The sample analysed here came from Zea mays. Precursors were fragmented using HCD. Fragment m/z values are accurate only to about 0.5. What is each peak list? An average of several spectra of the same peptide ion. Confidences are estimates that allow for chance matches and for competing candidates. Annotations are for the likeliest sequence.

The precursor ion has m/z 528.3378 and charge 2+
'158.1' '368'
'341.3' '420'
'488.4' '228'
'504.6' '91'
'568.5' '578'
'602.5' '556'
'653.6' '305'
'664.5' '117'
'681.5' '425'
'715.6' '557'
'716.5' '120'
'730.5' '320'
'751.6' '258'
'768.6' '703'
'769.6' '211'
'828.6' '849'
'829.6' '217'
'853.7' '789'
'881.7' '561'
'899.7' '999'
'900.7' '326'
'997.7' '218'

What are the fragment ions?
488.4 = y4; 602.5 = y5; 715.6 = y6; 828.6 = y7; 899.7 = y8; 341.3 = b3; 568.5 = b5; 681.5 = b6; 768.6 = b7; 881.7 = b8; 664.5 = b6-NH3; 751.6 = b7-NH3; 716.5 = y6 13C; 769.6 = b7 13C; 829.6 = y7 13C; 900.7 = y8 13C

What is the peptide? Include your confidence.
RAILNLSLR
ID confidence: 0.99

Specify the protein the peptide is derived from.
Glutamine synthetase, chloroplastic (GLN2, P25462), residues 319 to 327.